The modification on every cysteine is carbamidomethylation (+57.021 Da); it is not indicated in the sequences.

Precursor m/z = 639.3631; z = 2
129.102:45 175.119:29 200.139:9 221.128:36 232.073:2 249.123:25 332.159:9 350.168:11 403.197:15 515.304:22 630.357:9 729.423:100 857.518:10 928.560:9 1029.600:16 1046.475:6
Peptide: TFTAKPETVKR
How sure: very strong, 99%
Chemical formula: C57H96N16O17 | Precursor mass error: -1.8 ppm | Backbone bonds with an ion: 5 of 10 | Protein match: Large ribosomal subunit protein uL13 (rplM, Q88N97) | Location: 3-13 | Organism: Pseudomonas putida | Precursor neutral mass: 1276.712 Da | Stretches of unproven order: T1-F2, P6-K10
Peak assignments:
y1: 175.119
int. AK: 200.139
a2: 221.128
b2: 249.123
b3-H2O: 332.159
b3: 350.168
b4-H2O: 403.197
y9++: 515.304
p-H2O++: 630.357
y6: 729.423
y7: 857.518
y8: 928.560
y9: 1029.600

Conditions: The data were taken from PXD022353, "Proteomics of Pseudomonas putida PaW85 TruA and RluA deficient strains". Source organism: Pseudomonas putida KT2440. Experimental condition: strain: PaW85 (KT2440 isogenic); material: whole cells; genotype: rluA deletion; medium: M9 glucose + casamino acids; time: mid-log phase. Protease: trypsin. Instrument | LTQ Orbitrap XL.